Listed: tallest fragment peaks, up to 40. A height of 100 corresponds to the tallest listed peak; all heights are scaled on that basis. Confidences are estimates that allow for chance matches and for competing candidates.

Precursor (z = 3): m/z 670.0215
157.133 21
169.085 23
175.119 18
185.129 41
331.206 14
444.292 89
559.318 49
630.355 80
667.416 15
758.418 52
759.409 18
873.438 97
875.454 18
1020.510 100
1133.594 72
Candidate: IAAAAGYSGIIFDQADLGVR
How sure: confident
Elemental formula: C90H142N24O28
Calculated mass: 2007.0425 Da
Share of listed intensity explained: 92%
Cleavages seen: 10 of 19
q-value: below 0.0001
Protein match: Arginine biosynthesis bifunctional protein ArgJ, chloroplastic (CHLRE_16g694850v5, A0A2K3CSB8)
Protein's organism: Chlamydomonas reinhardtii
Observed mass: 2007.043 Da
Order not fixed by the main ion series: I1-A2, A3-I10, G18-V19
Interpreted peaks: 1020.51: y9, 873.44: y8, 444.29: y4, 630.36: y6, 1133.59: y10, 758.42: y7, 559.32: y5, 185.13: b2, 157.13: a2, 875.45: b10, 175.12: y1, 331.21: y3

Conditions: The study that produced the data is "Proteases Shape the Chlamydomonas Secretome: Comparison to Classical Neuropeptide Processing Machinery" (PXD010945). Organism: Chlamydomonas reinhardtii. Sample conditions: material: soluble secretome of mating gametes; extract: SDS-PAGE gel slice, tryptic digest. The protease used was trypsin. Mass spectrometer used: Orbitrap Fusion.